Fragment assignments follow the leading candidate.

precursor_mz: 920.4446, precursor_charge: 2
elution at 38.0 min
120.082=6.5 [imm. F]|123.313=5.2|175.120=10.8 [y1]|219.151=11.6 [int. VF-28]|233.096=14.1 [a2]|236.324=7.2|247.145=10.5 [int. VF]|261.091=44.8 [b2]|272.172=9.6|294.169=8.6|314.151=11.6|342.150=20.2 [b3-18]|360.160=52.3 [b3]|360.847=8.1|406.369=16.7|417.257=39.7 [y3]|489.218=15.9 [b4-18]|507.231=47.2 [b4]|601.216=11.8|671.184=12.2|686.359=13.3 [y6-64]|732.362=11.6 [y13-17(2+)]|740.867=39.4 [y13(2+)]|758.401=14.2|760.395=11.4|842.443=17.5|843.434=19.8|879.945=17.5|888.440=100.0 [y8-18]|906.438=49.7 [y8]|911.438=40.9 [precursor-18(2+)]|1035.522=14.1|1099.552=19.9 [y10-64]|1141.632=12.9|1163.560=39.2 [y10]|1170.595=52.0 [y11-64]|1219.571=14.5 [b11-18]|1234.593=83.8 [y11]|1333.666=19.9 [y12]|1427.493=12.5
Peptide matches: {"EMVFVAEQGVM[Oxidation]ADKNR": 0.99}
Mods: oxidation on M11
Theoretical neutral mass: 1838.8655 Da
Matched intensity: 78%
Protein match: SH3 domain-binding protein 5-like (SH3BP5L, Q7L8J4)
Residues: 149-164

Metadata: Organism(s): Homo sapiens. Enzymatic digestion was performed using trypsin. For these spectra the fragmentation method was HCD.